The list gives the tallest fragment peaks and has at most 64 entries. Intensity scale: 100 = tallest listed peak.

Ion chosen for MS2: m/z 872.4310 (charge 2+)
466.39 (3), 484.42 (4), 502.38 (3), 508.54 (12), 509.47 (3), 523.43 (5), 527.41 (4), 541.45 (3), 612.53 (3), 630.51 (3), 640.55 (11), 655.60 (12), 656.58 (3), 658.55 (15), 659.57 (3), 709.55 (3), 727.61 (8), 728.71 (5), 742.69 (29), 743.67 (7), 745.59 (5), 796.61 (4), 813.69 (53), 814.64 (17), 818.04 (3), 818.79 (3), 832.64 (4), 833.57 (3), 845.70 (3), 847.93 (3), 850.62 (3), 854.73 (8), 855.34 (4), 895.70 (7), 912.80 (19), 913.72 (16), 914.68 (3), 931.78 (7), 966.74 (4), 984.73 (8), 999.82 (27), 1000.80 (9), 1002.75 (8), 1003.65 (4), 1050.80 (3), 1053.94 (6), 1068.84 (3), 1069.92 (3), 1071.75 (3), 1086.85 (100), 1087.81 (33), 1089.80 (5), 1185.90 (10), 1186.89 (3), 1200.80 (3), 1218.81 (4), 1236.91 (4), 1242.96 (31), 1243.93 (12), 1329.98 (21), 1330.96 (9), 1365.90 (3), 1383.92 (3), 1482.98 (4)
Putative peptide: EGDLSGVSSVASFFVSR
Confidence in the match: very strong
Mods: none
Monoisotopic mass: 1742.8475 Da
Precursor error: -0.0 ppm
Matched intensity: 84%
Precursor neutral mass: 1742.847 Da
Order taken from the database: E1-L4, S16-R17
Interpreted peaks: 484.42 b5-H2O, 502.38 b5, 508.54 y4, 509.47 y4 13C, 541.45 b6-H2O, 630.51 a7, 640.55 b7-H2O, 655.60 y5, 656.58 y5 13C, 658.55 b7, 659.57 b7 13C, 727.61 b8-H2O, 742.69 y6, 743.67 y6 13C, 745.59 b8, 796.61 y7-NH3, 813.69 y7, 832.64 b9, 833.57 b9 13C, 895.70 y8-NH3, 912.80 y8, 931.78 b10, 984.73 b11-H2O, 999.82 y9, 1000.80 y9 13C, 1002.75 b11, 1003.65 b11 13C, 1068.84 y10-H2O, 1069.92 y10-H2O 13C, 1071.75 b12-H2O, 1086.85 y10, 1087.81 y10 13C, 1089.80 b12, 1185.90 y11, 1186.89 y11 13C, 1218.81 b13-H2O, 1236.91 b13, 1242.96 y12, 1243.93 y12 13C, 1329.98 y13, 1330.96 y13 13C, 1365.90 b14-H2O, 1383.92 b14, 1482.98 b15

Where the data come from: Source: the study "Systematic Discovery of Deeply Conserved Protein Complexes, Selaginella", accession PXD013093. Taxonomy: Selaginella moellendorffii. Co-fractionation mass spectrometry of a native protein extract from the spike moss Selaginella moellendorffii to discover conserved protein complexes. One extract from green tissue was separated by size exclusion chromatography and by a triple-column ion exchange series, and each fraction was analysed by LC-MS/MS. Sample details: run type: fraction series; material: green tissue; extract: native protein extract, size exclusion chromatography; fraction: SEC fraction 26. The peptides come from proteins digested with trypsin. Mass spectrometer used: Orbitrap Fusion Lumos. Fragment m/z values are accurate only to about 0.5.